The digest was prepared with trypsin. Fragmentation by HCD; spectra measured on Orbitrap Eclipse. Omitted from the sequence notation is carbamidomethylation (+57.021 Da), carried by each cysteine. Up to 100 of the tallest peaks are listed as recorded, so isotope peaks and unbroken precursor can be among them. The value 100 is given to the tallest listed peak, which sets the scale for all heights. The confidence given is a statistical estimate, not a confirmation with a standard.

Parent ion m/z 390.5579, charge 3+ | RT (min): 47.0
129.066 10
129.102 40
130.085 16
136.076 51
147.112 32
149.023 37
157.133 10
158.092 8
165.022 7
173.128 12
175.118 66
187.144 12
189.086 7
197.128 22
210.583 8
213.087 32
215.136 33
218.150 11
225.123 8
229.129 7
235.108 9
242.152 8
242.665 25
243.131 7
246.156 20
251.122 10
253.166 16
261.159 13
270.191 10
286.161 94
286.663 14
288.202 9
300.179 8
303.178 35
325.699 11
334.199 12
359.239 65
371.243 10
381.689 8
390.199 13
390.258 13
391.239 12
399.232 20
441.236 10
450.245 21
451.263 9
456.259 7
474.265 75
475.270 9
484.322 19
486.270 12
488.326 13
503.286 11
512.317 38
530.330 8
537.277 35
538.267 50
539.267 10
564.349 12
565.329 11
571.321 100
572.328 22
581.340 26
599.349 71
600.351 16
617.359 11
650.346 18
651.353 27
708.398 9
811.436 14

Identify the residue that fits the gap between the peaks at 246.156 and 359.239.
The peaks are 113.083 apart, matching leucine or isoleucine (L/I) with residue mass 113.084.

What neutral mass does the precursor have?
1168.652 Da, where the mass equals 3 times (m/z − 1.00728).

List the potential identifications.
LRELSPDIAR (99%)

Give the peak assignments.
y1-NH3+ 158.092
y1+ 175.118
int. PD 213.087
y2-NH3+ 229.129
y2+ 246.156
b2-NH3+ 253.166
b2+ 270.191
y5++ 286.161
y5++ 13C 286.663
b5++ 300.179
y3+ 359.239
a3+ 371.243
b3+ 399.232
y4-H2O+ 456.259
y4+ 474.265
y4+ 13C 475.270
a4+ 484.322
b4+ 512.317
y5+ 571.321
y5+ 13C 572.328
b5-H2O+ 581.340
b5+ 599.349
b5+ 13C 600.351
b7+ 811.436

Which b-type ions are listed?
b2, b3, b4, b5 and b7.

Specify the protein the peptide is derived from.
Leucine rich repeat containing 47 (A0A8C2M7L6), residues 252 to 261 (other genes whose proteins hold it: 2).